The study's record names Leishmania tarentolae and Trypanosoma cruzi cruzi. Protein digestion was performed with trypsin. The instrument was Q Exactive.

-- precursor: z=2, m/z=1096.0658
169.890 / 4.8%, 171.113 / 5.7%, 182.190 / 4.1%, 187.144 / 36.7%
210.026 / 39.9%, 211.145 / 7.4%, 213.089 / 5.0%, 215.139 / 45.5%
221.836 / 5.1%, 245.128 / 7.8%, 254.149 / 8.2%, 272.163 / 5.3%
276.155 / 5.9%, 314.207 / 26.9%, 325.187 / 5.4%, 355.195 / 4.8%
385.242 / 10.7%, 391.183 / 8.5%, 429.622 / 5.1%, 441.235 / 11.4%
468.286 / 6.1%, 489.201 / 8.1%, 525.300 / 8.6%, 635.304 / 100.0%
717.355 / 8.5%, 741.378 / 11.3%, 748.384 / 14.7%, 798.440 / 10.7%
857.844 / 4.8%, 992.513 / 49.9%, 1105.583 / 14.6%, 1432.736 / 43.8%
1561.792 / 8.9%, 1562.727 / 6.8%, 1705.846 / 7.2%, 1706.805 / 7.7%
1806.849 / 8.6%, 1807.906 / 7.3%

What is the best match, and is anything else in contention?
TIVATGSEPTELPFLPFDEK - 99%

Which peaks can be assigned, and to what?
m/z 635.304: y5
m/z 992.513: y8
m/z 215.139: b2
m/z 1432.736: y12
m/z 187.144: a2
m/z 314.207: b3
m/z 748.384: y6
m/z 1105.583: y9
m/z 441.235: int. PTEL
m/z 741.378: b8-H2O
m/z 385.242: b4
m/z 1561.792: y13
m/z 525.300: b6-H2O
m/z 1806.849: y16
m/z 391.183: y3
m/z 254.149: int. VAT-H2O
m/z 489.201: int. PFDE
m/z 245.128: int. PF
m/z 211.145: int. LP
m/z 1705.846: y15
m/z 468.286: b5-H2O
m/z 276.155: y2
m/z 171.113: int. VA
m/z 272.163: int. VAT

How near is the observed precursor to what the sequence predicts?
The calculated m/z is 1096.0621, so the error is +3.4 ppm.

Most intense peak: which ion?
The peak at m/z 635.304 is y5: the last 5 residues (PFDEK), charge 1+.

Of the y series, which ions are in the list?
y2, y3, y5, y6, y8, y9, y12, y13, y15 and y16.

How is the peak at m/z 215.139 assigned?
For m/z 215.139, the assignment is b2: the first 2 residues (TI), charge 1+.